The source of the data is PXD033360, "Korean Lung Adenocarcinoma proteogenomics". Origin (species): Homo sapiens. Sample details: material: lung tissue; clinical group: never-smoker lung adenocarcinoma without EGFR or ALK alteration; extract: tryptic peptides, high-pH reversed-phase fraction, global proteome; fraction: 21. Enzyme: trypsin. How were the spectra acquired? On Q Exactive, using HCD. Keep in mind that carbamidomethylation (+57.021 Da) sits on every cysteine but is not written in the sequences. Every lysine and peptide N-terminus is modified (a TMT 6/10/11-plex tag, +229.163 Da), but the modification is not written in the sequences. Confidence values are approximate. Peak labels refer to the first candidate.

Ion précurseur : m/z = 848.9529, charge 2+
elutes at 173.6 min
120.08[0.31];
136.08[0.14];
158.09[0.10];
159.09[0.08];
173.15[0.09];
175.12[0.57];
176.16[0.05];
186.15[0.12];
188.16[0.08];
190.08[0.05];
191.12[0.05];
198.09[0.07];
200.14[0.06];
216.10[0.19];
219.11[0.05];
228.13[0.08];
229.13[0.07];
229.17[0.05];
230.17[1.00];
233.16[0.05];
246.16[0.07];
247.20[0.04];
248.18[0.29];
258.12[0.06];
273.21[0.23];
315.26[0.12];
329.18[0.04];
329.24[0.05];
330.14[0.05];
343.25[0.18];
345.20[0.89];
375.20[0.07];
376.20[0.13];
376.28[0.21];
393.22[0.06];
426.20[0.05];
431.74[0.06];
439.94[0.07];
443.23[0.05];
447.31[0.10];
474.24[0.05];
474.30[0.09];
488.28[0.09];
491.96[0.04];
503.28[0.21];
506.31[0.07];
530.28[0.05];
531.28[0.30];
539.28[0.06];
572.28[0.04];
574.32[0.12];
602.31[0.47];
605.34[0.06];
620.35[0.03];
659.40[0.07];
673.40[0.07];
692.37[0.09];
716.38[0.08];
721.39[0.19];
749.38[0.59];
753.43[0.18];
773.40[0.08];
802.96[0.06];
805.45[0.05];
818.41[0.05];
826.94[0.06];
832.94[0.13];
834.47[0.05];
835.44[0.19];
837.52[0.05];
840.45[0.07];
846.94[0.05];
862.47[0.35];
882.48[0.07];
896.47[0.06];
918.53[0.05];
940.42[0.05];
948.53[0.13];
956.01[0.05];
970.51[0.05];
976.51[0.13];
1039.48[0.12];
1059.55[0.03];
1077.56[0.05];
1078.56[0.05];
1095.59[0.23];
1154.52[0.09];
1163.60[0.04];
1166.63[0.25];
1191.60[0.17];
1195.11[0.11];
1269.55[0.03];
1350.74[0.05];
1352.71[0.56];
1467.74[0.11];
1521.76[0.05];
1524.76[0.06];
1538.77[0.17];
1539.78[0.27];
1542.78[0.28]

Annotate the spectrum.
  120.08 Imm-F
  158.09 y1-NH3
  159.09 Imm-W
  175.12 y1
  191.12 AF-CO internal
  198.09 NT-H2O internal
  200.14 IN-CO internal
  216.10 NT internal
  219.11 AF internal
  228.13 IN internal
  229.13 y2-NH3
  230.17 tag ion
  246.16 y2
  258.12 WA internal
  329.18 INT internal
  330.14 NTN internal
  345.20 b1
  375.20 FIN internal
  376.20 y3-NH3
  393.22 y3
  443.23 INTN internal
  503.28 a2
  506.31 y4
  531.28 b2
  574.32 a3
  602.31 b3
  620.35 y5
  721.39 a4
  749.38 b4
  818.41 y7-NH3
  834.47 a5
  835.44 y7
  840.45 precursor-NH3 2+
  862.47 b5
  948.53 y8
  976.51 b6
  1059.55 b7-H2O
  1077.56 b7
  1078.56 y9-NH3
  1095.59 y9
  1163.60 a8
  1166.63 y10
  1191.60 b8
  1352.71 y11

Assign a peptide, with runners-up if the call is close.
DWAFINTNIFAR [firm]

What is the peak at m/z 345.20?
The peak at m/z 345.20 is assigned to b1, which represents the first residue (D), charge 1+.

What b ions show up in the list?
b1, b2, b3, b4, b5, b6, b7 and b8.